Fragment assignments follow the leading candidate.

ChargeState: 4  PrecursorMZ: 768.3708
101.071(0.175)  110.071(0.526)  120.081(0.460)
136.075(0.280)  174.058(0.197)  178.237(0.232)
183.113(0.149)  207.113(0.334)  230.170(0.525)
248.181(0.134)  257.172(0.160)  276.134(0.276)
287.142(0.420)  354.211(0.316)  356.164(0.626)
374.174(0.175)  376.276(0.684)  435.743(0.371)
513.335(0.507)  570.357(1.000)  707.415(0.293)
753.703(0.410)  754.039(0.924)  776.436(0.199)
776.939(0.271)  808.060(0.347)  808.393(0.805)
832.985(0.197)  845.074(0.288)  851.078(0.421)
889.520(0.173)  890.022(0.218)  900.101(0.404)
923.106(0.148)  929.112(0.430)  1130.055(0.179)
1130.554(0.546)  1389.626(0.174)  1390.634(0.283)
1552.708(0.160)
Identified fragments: immonium Q (101.071), immonium H (110.071), immonium F (120.081), immonium Y (136.075), b1 (174.058), cleaved tag (230.170), y2++ (257.172), int(FQ) (276.134), b2 (287.142), y4++ (354.211), b3-H2O (356.164), b3 (374.174), y1 (376.276), y5++ (435.743), y2 (513.335), y3 (570.357), y4 (707.415), y17+++ (753.703), y17+++ isotope (754.039), y18+++ (808.060), y18+++ isotope (808.393), y17++ (1130.055)
Best candidate: [Acetyl]-MLSFQYPDVYRDETAVQDYHGHK[TMT6plex]
Confidence in the match: probable
Runners-up: n/a
Modifications: acetylation on the N-terminus and a TMT 6/10/11-plex tag on K23
Precursor error: +1.5 ppm
Matched intensity: 67%
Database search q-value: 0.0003
Source protein: Prolyl endopeptidase (PREP, A0ABI7VVV1)
Species: Felis catus
Precursor neutral mass: 3069.454 Da

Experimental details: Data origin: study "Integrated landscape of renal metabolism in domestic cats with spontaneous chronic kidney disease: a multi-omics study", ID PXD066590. This sample is of Felis catus origin. The sample: material: kidney medulla. The sample was digested using trypsin. Instrument for these spectra: Orbitrap Fusion Lumos.